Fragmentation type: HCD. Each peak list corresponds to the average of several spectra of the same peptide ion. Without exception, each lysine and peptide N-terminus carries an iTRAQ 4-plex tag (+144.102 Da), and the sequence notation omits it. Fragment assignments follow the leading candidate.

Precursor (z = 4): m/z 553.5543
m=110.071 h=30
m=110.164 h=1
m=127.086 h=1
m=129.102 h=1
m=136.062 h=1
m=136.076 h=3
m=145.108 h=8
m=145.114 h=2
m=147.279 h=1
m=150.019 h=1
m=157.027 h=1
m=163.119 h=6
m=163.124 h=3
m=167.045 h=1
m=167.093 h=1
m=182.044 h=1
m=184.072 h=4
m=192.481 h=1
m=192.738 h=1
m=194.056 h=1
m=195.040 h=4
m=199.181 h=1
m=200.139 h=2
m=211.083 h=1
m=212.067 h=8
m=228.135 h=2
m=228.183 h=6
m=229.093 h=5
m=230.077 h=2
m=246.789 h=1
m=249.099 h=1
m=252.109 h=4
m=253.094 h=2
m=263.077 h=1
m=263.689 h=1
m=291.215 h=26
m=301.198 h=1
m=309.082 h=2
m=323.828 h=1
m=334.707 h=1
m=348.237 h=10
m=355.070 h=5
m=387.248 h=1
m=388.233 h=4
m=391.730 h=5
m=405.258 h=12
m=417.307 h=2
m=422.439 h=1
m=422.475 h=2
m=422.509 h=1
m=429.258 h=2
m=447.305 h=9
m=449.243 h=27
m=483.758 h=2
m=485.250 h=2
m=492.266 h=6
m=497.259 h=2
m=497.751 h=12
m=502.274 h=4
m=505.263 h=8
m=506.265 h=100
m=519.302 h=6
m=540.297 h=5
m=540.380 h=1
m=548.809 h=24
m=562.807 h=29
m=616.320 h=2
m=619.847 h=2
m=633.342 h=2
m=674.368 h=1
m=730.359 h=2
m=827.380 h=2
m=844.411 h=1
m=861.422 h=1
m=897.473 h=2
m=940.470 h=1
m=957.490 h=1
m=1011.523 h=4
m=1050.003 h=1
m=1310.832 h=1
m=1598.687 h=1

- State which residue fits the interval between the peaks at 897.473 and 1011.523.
  For a gap of 114.050, the match is asparagine (N), with residue mass 114.043.

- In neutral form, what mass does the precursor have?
  M = (m/z − 1.00728) × 4 = 2210.188 Da.

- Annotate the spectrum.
  Imm-H	110.071
whole tag	145.108
internal NI-CO	200.139
internal NI	228.135
internal NN	229.093
internal ND	230.077
internal HN	252.109
y1	291.215
b3(2+)	334.707
y2-H2O	387.248
y2-NH3	388.233
b4(2+)	391.730
y2	405.258
b1	417.307
b5(2+)	449.243
b6-H2O(2+)	497.259
b6-NH3(2+)	497.751
y3-NH3	502.274
b6(2+)	506.265
y3	519.302
b7(2+)	562.807
y4-NH3	616.320
y4	633.342
y5-NH3	730.359
y6-NH3	844.411
b5	897.473
y7-NH3	957.490
b6	1011.523

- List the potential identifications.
  KHNNDNIIINNNNNK
How sure: very high
Also possible: none in contention